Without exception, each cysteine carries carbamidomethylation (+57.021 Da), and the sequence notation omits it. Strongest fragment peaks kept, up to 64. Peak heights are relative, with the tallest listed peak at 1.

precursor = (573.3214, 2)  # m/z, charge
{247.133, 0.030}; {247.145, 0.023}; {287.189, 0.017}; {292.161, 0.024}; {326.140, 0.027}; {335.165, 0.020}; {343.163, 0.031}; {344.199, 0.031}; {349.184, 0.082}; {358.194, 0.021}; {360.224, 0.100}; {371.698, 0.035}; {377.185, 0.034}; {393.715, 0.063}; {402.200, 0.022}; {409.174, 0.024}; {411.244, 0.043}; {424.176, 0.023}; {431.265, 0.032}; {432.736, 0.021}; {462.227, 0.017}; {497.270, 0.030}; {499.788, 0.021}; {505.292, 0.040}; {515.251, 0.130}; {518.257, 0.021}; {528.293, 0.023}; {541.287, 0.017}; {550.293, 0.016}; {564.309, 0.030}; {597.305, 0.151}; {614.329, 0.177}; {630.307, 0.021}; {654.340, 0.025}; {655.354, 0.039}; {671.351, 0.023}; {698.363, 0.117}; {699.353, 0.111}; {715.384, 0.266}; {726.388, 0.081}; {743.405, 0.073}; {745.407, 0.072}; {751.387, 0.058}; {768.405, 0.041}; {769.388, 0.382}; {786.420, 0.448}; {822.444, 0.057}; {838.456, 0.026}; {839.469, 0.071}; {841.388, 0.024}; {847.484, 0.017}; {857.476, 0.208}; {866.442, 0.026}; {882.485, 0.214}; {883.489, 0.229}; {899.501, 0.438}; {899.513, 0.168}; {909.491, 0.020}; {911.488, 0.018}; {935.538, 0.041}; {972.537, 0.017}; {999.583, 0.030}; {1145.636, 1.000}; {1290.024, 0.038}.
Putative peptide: FVIATGERPR [almost certain]
Precursor error: -6.1 ppm
Backbone bonds with an ion: 5 of 9
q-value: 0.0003
Protein match: Thioredoxin reductase 3 (Txnrd3, Q99MD6)
Location: 310-319
Stretches of unproven order: G6-R10
Ions assigned:
{247.133, 0.030} "?"; {247.145, 0.023} "b_2"; {287.189, 0.017} "?"; {292.161, 0.024} "?"; {326.140, 0.027} "?"; {335.165, 0.020} "?"; {343.163, 0.031} "?"; {344.199, 0.031} "?"; {349.184, 0.082} "y_6-H2O(2+)"; {358.194, 0.021} "y_6(2+)"; {360.224, 0.100} "b_3"; {371.698, 0.035} "?"; {377.185, 0.034} "?"; {393.715, 0.063} "y_7(2+)"; {402.200, 0.022} "?"; {409.174, 0.024} "?"; {411.244, 0.043} "y_3-NH3"; {424.176, 0.023} "?"; {431.265, 0.032} "b_4"; {432.736, 0.021} "?"; {462.227, 0.017} "?"; {497.270, 0.030} "?"; {499.788, 0.021} "y_9(2+)"; {505.292, 0.040} "?"; {515.251, 0.130} "?"; {518.257, 0.021} "?"; {528.293, 0.023} "?"; {541.287, 0.017} "?"; {550.293, 0.016} "?"; {564.309, 0.030} "parent-H2O(2+)"; {597.305, 0.151} "y_5-NH3"; {614.329, 0.177} "y_5"; {630.307, 0.021} "?"; {654.340, 0.025} "?"; {655.354, 0.039} "?"; {671.351, 0.023} "?"; {698.363, 0.117} "y_6-NH3"; {699.353, 0.111} "?"; {715.384, 0.266} "y_6"; {726.388, 0.081} "?"; {743.405, 0.073} "?"; {745.407, 0.072} "?"; {751.387, 0.058} "?"; {768.405, 0.041} "y_7-H2O"; {769.388, 0.382} "y_7-NH3"; {786.420, 0.448} "y_7"; {822.444, 0.057} "?"; {838.456, 0.026} "?"; {839.469, 0.071} "?"; {841.388, 0.024} "?"; {847.484, 0.017} "?"; {857.476, 0.208} "?"; {866.442, 0.026} "?"; {882.485, 0.214} "y_8-NH3"; {883.489, 0.229} "y_8-NH3 isotope"; {899.501, 0.438} "y_8"; {899.513, 0.168} "?"; {909.491, 0.020} "?"; {911.488, 0.018} "?"; {935.538, 0.041} "?"; {972.537, 0.017} "?"; {999.583, 0.030} "?"; {1145.636, 1.000} "parent"; {1290.024, 0.038} "?".

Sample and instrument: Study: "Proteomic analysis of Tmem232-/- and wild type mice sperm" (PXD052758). The sample was obtained from Mus musculus. Recorded for this sample: material: sperm from caudal epididymis; time: 8 weeks old; multiplexed genotypes: Tmem232 knockout and wild type. The digesting enzyme was trypsin. These spectra were measured on timsTOF Pro. Peaks come from MaxQuant's processed lists, in which most multiply charged fragments are given as 1+.